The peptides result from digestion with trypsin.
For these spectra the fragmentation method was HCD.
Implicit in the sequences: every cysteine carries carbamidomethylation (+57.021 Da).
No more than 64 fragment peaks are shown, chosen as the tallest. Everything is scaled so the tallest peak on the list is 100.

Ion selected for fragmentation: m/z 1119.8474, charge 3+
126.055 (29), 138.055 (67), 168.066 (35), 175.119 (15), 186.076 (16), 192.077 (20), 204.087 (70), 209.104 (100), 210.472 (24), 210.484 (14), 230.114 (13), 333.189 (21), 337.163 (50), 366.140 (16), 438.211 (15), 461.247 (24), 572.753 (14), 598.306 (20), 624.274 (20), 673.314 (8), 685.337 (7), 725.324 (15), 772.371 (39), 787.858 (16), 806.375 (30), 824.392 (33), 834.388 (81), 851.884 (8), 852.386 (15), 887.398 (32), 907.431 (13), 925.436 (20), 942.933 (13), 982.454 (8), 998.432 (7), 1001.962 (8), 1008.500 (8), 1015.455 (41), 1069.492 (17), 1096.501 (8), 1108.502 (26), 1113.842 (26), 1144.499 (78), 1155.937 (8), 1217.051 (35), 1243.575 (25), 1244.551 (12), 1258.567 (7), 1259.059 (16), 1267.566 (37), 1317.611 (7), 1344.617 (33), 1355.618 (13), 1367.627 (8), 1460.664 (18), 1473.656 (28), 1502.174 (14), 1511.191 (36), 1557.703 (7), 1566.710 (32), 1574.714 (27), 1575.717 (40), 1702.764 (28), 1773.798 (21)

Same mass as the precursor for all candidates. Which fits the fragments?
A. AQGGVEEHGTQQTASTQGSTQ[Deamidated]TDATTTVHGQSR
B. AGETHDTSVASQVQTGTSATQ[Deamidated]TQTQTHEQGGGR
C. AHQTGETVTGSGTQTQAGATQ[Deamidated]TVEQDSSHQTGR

Selected: C, AHQTGETVTGSGTQTQAGATQ[Deamidated]TVEQDSSHQTGR. The b and y ion matches total 3 for A, 3 for B and 35 for C.

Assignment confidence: very high
Fragment ions:
b2	209.104
y10	1144.499
b3	337.163
y9	1015.455
y14 isotope	1575.717
y7	772.371
y25^2+	1267.566
y30^2+	1511.191
y24^2+	1217.051
y12	1344.617
b8	824.392
b16-H2O	1566.710
y8	887.398
b8-H2O	806.375
y16	1702.764
y13	1473.656
y14	1574.714
precursor-H2O^3+	1113.842
b12-H2O	1108.502
y11	1243.575
y4	461.247
y17	1773.798
y3	333.189
y5	598.306
b9	925.436
b6	624.274
y29^2+	1460.664
b11	1069.492
y14^2+	787.858
y25-NH3^2+	1259.059
b4	438.211
b7	725.324
y1	175.119
y16^2+ isotope	852.386
y30-H2O^2+	1502.174
y10^2+	572.753
int QT	230.114
b9-H2O	907.431
b14	1355.618
b20^2+	942.933
y27^2+	1367.627
b10	982.454
y19^2+	1001.962
y16^2+	851.884
y9-NH3	998.432
y25-H2O^2+	1258.567
y6	685.337